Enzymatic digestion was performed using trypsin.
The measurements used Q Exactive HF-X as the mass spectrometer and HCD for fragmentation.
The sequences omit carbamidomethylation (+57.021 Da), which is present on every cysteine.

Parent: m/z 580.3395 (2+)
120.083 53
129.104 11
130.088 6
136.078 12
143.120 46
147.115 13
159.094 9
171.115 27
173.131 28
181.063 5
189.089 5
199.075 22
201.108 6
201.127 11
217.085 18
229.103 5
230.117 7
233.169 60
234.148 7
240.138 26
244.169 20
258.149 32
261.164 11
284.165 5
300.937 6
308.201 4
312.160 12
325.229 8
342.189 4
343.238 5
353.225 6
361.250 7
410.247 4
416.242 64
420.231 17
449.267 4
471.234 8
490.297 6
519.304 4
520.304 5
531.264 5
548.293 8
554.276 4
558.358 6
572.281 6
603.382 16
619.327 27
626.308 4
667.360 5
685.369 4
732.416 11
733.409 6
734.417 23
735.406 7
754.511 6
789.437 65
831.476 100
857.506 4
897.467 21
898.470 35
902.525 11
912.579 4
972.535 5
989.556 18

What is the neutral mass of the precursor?
Neutral mass: 1158.664 Da; formula: (m/z − 1.00728) × 2.

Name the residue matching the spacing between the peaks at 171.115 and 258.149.
The distance between the peaks is 87.034, which fits the residue mass of serine (S), 87.032.

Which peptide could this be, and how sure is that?
GLSLGIAQWSK (prob. 90%)

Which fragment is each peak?
y1-H2O = 129.104, y1-NH3 = 130.088, a2 = 143.120, y1 = 147.115, imm. W = 159.094, b2 = 171.115, y2 = 234.148, b3-H2O = 240.138, b3 = 258.149, b4-H2O = 353.225, b5-H2O = 410.247, y3 = 420.231, y4-NH3 = 531.264, y4 = 548.293, y5 = 619.327, y6 = 732.416, y7 = 789.437, y8 = 902.525, y9-NH3 = 972.535, y9 = 989.556

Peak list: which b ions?
b2 and b3.